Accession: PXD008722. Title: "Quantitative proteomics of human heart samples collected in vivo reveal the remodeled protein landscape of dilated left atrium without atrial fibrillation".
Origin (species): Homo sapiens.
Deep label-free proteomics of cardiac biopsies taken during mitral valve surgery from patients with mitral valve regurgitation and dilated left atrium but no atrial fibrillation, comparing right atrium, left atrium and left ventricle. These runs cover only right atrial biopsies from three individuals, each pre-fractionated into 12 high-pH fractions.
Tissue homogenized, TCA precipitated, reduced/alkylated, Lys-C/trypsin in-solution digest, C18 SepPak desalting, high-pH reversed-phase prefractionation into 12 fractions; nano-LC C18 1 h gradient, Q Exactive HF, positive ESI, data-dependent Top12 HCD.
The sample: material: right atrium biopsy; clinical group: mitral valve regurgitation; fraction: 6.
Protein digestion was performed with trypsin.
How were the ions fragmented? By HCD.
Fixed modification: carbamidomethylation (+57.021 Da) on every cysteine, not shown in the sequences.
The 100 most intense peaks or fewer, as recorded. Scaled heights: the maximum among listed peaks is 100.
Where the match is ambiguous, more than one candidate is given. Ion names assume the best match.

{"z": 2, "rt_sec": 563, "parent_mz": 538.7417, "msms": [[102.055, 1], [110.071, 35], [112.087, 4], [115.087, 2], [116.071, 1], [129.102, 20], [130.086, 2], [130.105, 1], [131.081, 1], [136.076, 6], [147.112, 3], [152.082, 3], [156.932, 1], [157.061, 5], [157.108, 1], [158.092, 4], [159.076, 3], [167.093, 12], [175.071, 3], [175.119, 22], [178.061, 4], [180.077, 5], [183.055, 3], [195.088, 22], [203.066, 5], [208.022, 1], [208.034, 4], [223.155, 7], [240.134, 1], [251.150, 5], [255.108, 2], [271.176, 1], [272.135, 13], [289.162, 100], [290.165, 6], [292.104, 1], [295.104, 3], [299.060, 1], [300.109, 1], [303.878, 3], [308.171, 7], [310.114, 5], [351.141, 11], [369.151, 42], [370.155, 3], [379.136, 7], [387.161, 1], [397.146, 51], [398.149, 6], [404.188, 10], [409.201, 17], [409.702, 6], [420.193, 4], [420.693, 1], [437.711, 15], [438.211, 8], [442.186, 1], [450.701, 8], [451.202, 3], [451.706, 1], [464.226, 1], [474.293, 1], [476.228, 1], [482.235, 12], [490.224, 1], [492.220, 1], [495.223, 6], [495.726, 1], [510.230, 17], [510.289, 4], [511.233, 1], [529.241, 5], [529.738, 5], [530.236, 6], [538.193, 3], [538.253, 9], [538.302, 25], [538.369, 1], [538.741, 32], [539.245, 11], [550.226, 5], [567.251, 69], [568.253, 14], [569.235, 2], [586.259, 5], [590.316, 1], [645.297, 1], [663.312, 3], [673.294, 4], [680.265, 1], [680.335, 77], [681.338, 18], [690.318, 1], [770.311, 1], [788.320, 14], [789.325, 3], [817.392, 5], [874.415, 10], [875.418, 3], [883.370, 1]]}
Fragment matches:
immonium H 110.071
immonium R-NH3 112.087
immonium Y 136.076
y1-H2O 157.108
y1-NH3 158.092
int(GH-CO) 167.093
a2 175.071
y1 175.119
int(GH) 195.088
b2 203.066
int(HI-CO) 223.155
int(HI) 251.150
y2-NH3 272.135
y2 289.162
y2 M+1 290.165
int(GHI) 308.171
int(N(+0.98)GH) 310.114
a4 369.151
a4 M+1 370.155
b4-H2O 379.136
y3-NH3 387.161
b4 397.146
b4 M+1 398.149
y3 404.188
y6^2 409.201
y6^2 M+1 409.702
y7^2 437.711
y7^2 M+1 438.211
a5 482.235
b5-H2O 492.220
y8^2 495.223
y8^2 M+1 495.726
b5 510.230
b5 M+1 511.233
int(HIYD) 529.241
prec-H2O^2 529.738
prec-H2O^2 M+1 530.236
prec^2 538.741
prec^2 M+1 539.245
y4-NH3 550.226
y4 567.251
y4 M+1 568.253
a6 645.297
y5-NH3 663.312
b6 673.294
y5 680.335
y5 M+1 681.338
b7-H2O 770.311
b7 788.320
b7 M+1 789.325
y6 817.392
y7 874.415
y7 M+1 875.418
Interpretation: SN(+0.98)GHIYDNR - secure, 99%
PTMs: deamidation on N2 | Chemical formula: C44H65N15O17 | Monoisotopic mass: 1075.4683 Da | Precursor error: +0.5 ppm | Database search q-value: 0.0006 | Taxon: Homo sapiens